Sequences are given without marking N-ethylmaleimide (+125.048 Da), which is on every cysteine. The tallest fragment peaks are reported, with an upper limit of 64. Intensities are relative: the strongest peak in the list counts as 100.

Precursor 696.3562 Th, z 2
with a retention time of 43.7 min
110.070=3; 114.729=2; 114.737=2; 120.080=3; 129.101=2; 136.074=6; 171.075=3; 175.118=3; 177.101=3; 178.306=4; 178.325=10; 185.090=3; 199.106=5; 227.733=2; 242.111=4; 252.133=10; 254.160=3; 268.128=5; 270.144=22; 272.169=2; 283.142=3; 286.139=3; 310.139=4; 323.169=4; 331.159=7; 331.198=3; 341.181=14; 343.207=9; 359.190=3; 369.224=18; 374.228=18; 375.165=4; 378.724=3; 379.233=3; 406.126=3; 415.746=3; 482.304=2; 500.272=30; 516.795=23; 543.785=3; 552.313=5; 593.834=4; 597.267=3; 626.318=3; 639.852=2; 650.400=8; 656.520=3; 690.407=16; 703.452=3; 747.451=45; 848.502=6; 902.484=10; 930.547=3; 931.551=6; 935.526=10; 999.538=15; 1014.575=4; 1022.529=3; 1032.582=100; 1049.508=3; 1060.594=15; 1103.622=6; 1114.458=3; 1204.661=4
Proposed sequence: GFTSPPDPHIPAR
Confidence in the match: secure
Modifications: none; Molecular formula: C63H94N18O18; Explained intensity: 19%; Bond coverage: 6 of 12; Neutral mass: 1390.698 Da
Fragment matches: y9++ = 500.272, y6 = 690.407, y9 = 999.538, y8 = 902.484, y3 = 343.207, b4-H2O = 375.165, immonium H = 110.070, y1 = 175.118, a2 = 177.101, b10 = 1049.508, immonium F = 120.080, y10++ = 543.785

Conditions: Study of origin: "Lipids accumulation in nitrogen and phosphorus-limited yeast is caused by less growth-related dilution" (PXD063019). Species in the dataset: Yarrowia lipolytica and Rhodotorula toruloides. The sample: strain: IFO0880; material: cells; method: label-free data-dependent acquisition, Orbitrap Fusion Lumos. The proteins were cleaved with trypsin. Which fragmentation method? HCD.